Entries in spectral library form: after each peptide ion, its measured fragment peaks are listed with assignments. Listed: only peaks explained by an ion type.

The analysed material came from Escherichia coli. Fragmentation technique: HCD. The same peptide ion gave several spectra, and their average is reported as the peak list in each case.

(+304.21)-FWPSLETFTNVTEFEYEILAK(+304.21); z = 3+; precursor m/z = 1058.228
102.056	175	imm. E
136.077	301	imm. Y
216.099	150	int TN
231.097	228	int ET
249.126	230	int TF
277.121	339	int EF
293.116	266	int EY
305.212	252	whole tag
451.321	941	y1
522.357	999	y2
610.369	296	a2
635.443	659	y3
638.364	978	b2
748.529	316	y4
935.541	185	b5
1040.637	206	y6
1064.579	359	b6
1147.620	184	b7-H2O
1165.628	261	b7
1312.700	184	b8
Match confidence: almost certain, 99%

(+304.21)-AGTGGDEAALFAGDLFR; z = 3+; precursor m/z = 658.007
102.056	482	imm. E
158.093	124	y1-NH3
175.120	519	y1
230.079	86	int GGD
233.166	208	int LF-CO
244.094	123	int AGD
245.078	191	int DE
261.161	115	int LF
286.141	97	int GDL
305.163	183	y2-NH3
305.212	142	whole tag
322.189	95	y2
376.249	527	b1
391.163	92	int FAGD
433.271	169	b2
435.274	591	y3
534.321	154	b3
591.343	111	b4
607.324	659	y5
648.364	189	b5
678.362	779	y6
763.391	607	b6
825.430	999	y7
892.434	731	b7
938.515	329	y8
963.471	465	b8
1009.555	212	y9
1034.509	682	b9
1147.598	125	b10
Match confidence: almost certain, 99%

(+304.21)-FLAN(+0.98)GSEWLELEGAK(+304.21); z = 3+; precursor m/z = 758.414
102.056	203	imm. E
159.092	999	imm. W
215.140	138	int LE-CO
243.135	172	int LE
305.210	185	whole tag
451.317	522	y1
522.354	119	y2
565.365	141	b2
579.377	364	y3
636.405	146	b3
708.420	182	y4
751.427	116	b4
821.507	98	y5
1024.527	483	b7
1210.609	205	b8
Match confidence: almost certain, 99%